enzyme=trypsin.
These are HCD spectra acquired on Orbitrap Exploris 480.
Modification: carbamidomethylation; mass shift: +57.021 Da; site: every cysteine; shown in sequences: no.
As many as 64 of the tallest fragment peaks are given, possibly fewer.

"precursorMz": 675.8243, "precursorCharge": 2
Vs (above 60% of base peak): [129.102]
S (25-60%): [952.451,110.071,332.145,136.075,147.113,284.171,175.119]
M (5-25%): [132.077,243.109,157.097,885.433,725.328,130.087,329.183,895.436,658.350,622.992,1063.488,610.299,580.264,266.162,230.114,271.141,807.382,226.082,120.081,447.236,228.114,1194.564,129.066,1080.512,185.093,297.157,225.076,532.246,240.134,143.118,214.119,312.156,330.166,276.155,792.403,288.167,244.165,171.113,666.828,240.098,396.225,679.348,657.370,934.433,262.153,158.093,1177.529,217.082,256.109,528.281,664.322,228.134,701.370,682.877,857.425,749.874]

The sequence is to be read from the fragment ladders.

Given a precursor m/z of 675.8243 and a charge of 2+, the neutral mass equals 1349.634 Da.

Series: y; read from: C-terminus; start: water plus a proton (19.018):
y1 147.113: +128.095 = K
y2 284.171: +137.058 = H
y3 447.236: +163.065 = Y
y4 610.299: +163.063 = Y
y5 725.328: +115.029 = D
y7 895.436: +170.108 = possibly A + V, or G + L/I (order not shown)
y8 952.451: +57.015 = G
y9 1080.512: +128.061 = Q
y10 1194.564: +114.052 = N
Going from the last y ion to the whole peptide (MH+): 156.08 = possibly G + V (order not shown)

b ladder (N-terminus first), start = proton (1.007):
b? 157.097: +156.090 = possibly R, or G + V (order not shown)
b? 271.141: +114.044 = N

Sequence with mass gaps: <156.090>NQG<170.108>DYYHK.

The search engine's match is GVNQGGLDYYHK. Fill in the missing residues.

156.090: GV, 156.090 by calculation
170.108: GL, 170.106 by calculation
The peptide's calculated mass is 1349.636 Da.

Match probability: 99%
Fragment matches: {"147.113": "y1", "284.171": "y2", "447.236": "y3", "610.299": "y4", "725.328": "y5", "895.436": "y7", "952.451": "y8", "1080.512": "y9", "1194.564": "y10", "157.097": "b2", "271.141": "b3", "130.087": "y1-NH3", "266.162": "y2-H2O", "934.433": "y8-H2O", "1063.488": "y9-NH3", "532.246": "y9-NH3++", "1177.529": "y10-NH3", "129.102": "a2", "666.828": "p-H2O++", "143.118": "int GL-CO", "171.113": "int GL", "214.119": "int VN", "228.134": "int GGL", "243.109": "int NQ", "110.071": "H immonium", "136.075": "Y immonium"}